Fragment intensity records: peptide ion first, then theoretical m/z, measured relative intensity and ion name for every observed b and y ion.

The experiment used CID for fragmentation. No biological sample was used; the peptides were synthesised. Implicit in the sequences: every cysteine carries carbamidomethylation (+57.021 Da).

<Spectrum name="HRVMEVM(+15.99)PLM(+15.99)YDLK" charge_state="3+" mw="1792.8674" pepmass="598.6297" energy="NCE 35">
<m_z>188.116 197.121 260.197 294.167 327.163 343.165 375.224 376.697 393.236 448.233 450.215 498.741 521.751 524.276 538.287 555.283 571.285 628.801 653.319 685.323 701.327 710.333 752.387 767.846 798.407 824.388 828.912 895.459 899.423 996.475 1042.495 1109.559 1141.563 1270.606 1500.715 1534.685</m_z>
<rel_int>1 4 35 8 18 4 5 20 9 33 100 11 23 17 9 22 42 8 11 12 6 6 29 91 7 23 5 95 26 1 6 1 1 1 1 1</rel_int>
<ion>"y3^2+" "b3^2+" "y2" "b2" "b5^2+" "y5^2+" "y3" "b6^2+" "b3" "y7^2+" "b7^2+" "b8^2+" "y8^2+" "b4" "y4" "b9^2+" "y9^2+" "b10^2+" "b5" "y5" "y11^2+" "b11^2+" "b6" "b12^2+" "y6" "b13^2+" "y13^2+" "y7" "b7" "b8" "y8" "b9" "y9" "y10" "y12" "b12"</ion>
</Spectrum>

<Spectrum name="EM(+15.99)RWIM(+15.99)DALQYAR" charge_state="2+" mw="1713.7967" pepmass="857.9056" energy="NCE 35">
<m_z>246.156 277.085 361.203 409.219 418.717 433.186 440.196 492.234 497.710 533.228 537.278 548.776 619.266 641.816 650.362 719.867 721.399 732.350 735.331 770.850 836.426 879.385 983.461 994.412 1065.449 1096.546 1178.533 1282.625 1306.592 1438.726 1469.655 1540.692</m_z>
<rel_int>1 1 2 6 2 2 1 2 10 3 5 2 2 5 9 2 100 3 2 10 31 3 8 48 4 7 3 7 3 1 1 2</rel_int>
<ion>"y2" "b2" "y6^2+" "y3" "y7^2+" "b3" "b6^2+" "y8^2+" "b7^2+" "b8^2+" "y4" "y9^2+" "b4" "y10^2+" "y5" "y11^2+" "y6" "b5" "b11^2+" "b12^2+" "y7" "b6" "y8" "b7" "b8" "y9" "b9" "y10" "b10" "y11" "b11" "b12"</ion>
</Spectrum>

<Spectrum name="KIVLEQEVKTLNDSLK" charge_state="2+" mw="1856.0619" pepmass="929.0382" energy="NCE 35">
<m_z>341.255 347.229 454.339 462.256 470.279 509.301 534.327 576.299 583.381 637.851 641.392 689.383 698.414 702.372 711.440 755.927 758.914 790.430 799.443 808.449 840.483 855.985 864.991 918.525 939.551 1017.594 1067.646 1146.636 1168.694 1274.695 1281.778 1395.821 1403.738 1510.848 1516.822 1597.880 1615.890 1710.964 1728.974</m_z>
<rel_int>8 27 20 13 4 2 3 27 27 5 3 28 10 8 17 15 23 100 19 94 47 46 78 61 51 56 39 40 15 37 23 11 34 39 26 7 7 3 2</rel_int>
<ion>"b3" "y3" "b4" "y4" "b8^2+" "y9^2+" "b9^2+" "y5" "b5" "y11^2+" "b11^2+" "y6" "b12^2+" "y12^2+" "b6" "b13^2+" "y13^2+" "y7" "b14^2+" "y14^2+" "b7" "b15^2+" "y15^2+" "y8" "b8" "y9" "b9" "y10" "b10" "y11" "b11" "b12" "y12" "b13" "y13" "b14" "y14" "b15" "y15"</ion>
</Spectrum>

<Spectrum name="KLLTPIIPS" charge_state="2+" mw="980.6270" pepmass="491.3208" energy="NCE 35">
<m_z>203.103 242.186 277.189 316.187 355.270 390.273 438.799 456.318 526.324 553.371 627.371 666.455 740.455 779.539 853.539 876.592</m_z>
<rel_int>64 1 1 3 2 1 9 11 7 1 5 4 1 100 1 1</rel_int>
<ion>"y2" "b2" "b5^2+" "y3" "b3" "b7^2+" "b8^2+" "b4" "y5" "b5" "y6" "b6" "y7" "b7" "y8" "b8"</ion>
</Spectrum>

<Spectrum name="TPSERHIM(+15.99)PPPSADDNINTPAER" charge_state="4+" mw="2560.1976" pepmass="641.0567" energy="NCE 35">
<m_z>199.108 236.629 236.786 286.140 286.145 287.153 304.162 344.175 354.675 375.199 400.717 411.217 415.182 449.556 457.738 472.251 473.235 484.735 511.577 515.252 533.261 549.919 571.283 573.299 587.934 625.628 630.314 663.643 673.830 687.342 697.325 708.342 709.348 716.348 729.676 748.852 753.355 759.362 766.862 788.373 796.369 797.379 800.426 821.426 824.375 881.397 914.469 927.439 937.939 968.462 994.960 995.968 1029.496 1045.484 1129.529 1138.540 1144.523 1346.652</m_z>
<rel_int>1 2 2 1 1 1 1 2 1 2 2 1 1 1 1 30 7 4 2 1 1 6 1 22 21 99 1 10 5 94 31 1 8 1 1 1 1 1 10 2 4 1 3 1 14 100 1 1 11 3 4 2 1 2 1 1 1 1</rel_int>
<ion>"b2" "y4^2+" "b6^3+" "b3" "b5^2+" "y5^2+" "y2" "y6^2+" "b6^2+" "y3" "y7^2+" "b7^2+" "b4" "b12^3+" "y8^2+" "y4" "b13^3+" "b8^2+" "b14^3+" "y9^2+" "b9^2+" "b15^3+" "b5" "y5" "b16^3+" "b17^3+" "b11^2+" "b18^3+" "b12^2+" "y6" "b19^3+" "b6" "b13^2+" "y19^3+" "b20^3+" "y14^2+" "b21^3+" "y20^3+" "b14^2+" "y21^3+" "b22^3+" "y15^2+" "y7" "b7" "b15^2+" "b16^2+" "y8" "y17^2+" "b17^2+" "b8" "b18^2+" "y18^2+" "y9" "b19^2+" "b21^2+" "y20^2+" "y10" "b12"</ion>
</Spectrum>

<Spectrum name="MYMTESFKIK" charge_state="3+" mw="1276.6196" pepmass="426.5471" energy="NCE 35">
<m_z>147.113 260.197 268.184 295.111 311.700 376.221 388.292 426.745 492.265 527.199 535.360 566.264 573.797 622.392 656.242 743.274 751.435 852.483 890.342 983.523 1018.437</m_z>
<rel_int>1 1 9 21 6 1 1 1 100 1 2 1 90 6 1 1 2 4 1 1 1</rel_int>
<ion>"y1" "y2" "y4^2+" "b2" "y5^2+" "y6^2+" "y3" "y7^2+" "y8^2+" "b4" "y4" "b9^2+" "y9^2+" "y5" "b5" "b6" "y6" "y7" "b7" "y8" "b8"</ion>
</Spectrum>

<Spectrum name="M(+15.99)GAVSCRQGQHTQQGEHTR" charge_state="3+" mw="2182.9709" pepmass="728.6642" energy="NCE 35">
<m_z>276.101 276.167 375.170 413.226 428.207 542.268 599.290 614.769 665.293 793.352 821.862 855.407 886.384 905.411 906.392 954.913 954.946 956.454 1018.975 1091.472 1093.513 1228.531</m_z>
<rel_int>17 17 7 43 20 12 52 33 27 22 23 58 23 75 64 66 66 100 13 20 15 15</rel_int>
<ion>"b3" "y2" "b4" "y3" "y7^2+" "y4" "y5" "b11^2+" "b12^2+" "b14^2+" "b15^2+" "y7" "b16^2+" "y15^2+" "b8" "b17^2+" "y16^2+" "y8" "y18^2+" "b10" "y9" "b11"</ion>
</Spectrum>